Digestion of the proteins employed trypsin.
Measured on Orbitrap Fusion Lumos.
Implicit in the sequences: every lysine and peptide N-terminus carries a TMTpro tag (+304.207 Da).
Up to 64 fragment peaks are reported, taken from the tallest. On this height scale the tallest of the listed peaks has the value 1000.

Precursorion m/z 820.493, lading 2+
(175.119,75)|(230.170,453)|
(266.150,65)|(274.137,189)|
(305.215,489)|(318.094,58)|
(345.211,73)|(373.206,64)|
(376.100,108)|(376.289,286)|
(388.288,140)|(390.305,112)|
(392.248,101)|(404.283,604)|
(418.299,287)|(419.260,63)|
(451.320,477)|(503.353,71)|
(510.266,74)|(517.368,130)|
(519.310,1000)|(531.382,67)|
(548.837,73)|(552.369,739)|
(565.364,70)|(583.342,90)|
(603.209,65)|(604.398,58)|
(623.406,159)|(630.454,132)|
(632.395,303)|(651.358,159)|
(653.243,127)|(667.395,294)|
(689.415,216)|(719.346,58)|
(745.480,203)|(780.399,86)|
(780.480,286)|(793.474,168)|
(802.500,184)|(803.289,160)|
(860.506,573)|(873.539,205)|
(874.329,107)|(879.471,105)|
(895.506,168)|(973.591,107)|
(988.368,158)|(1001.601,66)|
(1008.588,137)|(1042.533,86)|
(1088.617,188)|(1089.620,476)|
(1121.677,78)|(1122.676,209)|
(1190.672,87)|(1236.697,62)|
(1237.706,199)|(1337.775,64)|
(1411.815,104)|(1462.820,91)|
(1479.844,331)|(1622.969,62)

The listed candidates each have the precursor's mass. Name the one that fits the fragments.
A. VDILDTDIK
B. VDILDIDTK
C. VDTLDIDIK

Answer B: VDILDIDTK. How many b and y ions does each candidate match? 11 for A, 15 for B and 5 for C.

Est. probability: 99%
Peak assignments: 451.320 -> y(1) | 552.369 -> y(2) | 667.395 -> y(3) | 780.480 -> y(4) | 895.506 -> y(5) | 1008.588 -> y(6) | 1121.677 -> y(7) | 1236.697 -> y(8) | 404.283 -> b(1) | 519.310 -> b(2) | 632.395 -> b(3) | 745.480 -> b(4) | 860.506 -> b(5) | 973.591 -> b(6) | 1088.617 -> b(7) | 376.289 -> a(1) | 604.398 -> a(3) | 305.215 -> tag ion